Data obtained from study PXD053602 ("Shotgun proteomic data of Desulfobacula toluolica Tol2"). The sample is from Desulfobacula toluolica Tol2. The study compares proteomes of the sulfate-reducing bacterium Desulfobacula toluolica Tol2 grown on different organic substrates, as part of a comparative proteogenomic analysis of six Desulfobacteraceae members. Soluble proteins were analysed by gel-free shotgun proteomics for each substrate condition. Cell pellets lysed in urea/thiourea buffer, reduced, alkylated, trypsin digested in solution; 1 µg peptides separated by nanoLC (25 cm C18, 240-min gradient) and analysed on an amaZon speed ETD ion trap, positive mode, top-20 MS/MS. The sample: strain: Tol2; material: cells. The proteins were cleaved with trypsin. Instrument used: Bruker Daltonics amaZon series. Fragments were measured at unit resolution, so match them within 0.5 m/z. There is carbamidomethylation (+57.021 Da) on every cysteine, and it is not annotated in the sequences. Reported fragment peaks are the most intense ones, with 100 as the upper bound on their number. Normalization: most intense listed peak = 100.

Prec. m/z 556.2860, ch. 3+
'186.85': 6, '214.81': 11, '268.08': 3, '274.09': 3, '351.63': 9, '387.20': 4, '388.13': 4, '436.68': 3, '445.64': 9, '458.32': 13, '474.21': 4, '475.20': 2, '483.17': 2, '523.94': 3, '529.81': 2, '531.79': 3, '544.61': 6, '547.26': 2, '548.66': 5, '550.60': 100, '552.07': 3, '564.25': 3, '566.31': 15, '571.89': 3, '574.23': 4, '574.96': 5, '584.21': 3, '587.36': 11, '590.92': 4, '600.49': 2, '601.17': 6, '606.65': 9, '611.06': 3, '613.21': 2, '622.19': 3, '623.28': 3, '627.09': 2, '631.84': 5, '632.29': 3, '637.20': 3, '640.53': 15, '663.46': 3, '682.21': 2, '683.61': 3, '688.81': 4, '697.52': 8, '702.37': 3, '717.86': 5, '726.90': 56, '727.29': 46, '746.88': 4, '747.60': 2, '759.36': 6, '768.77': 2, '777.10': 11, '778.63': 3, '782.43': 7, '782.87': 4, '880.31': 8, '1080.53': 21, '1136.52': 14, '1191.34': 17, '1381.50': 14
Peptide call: LTAGIHSDLGDEALVR - 99%
Modifications: none
Formula: C71H119N21O25
Matched intensity: 58%
Backbone bonds with an ion: 12 of 15
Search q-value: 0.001
Protein's organism: Desulfobacula toluolica
Ion assignments: b3-H2O (268.08), y2 (274.09), y6^2+ (351.63), y3 (387.20), y8^2+ (436.68), b9-H2O^2+ (445.64), y4 (458.32), b10-H2O^2+ (474.21), b10^2+ (483.17), b11-H2O^2+ (531.79), p-H2O^3+ (550.60), y5 (587.36), y11^2+ (606.65), b13^2+ (640.53), b14^2+ (697.52), y6 (702.37), y14-H2O^2+ (717.86), y14^2+ (726.90), b15^2+ (746.88), y7 (759.36), y15^2+ (777.10), b11 (1080.53), y13 (1381.50)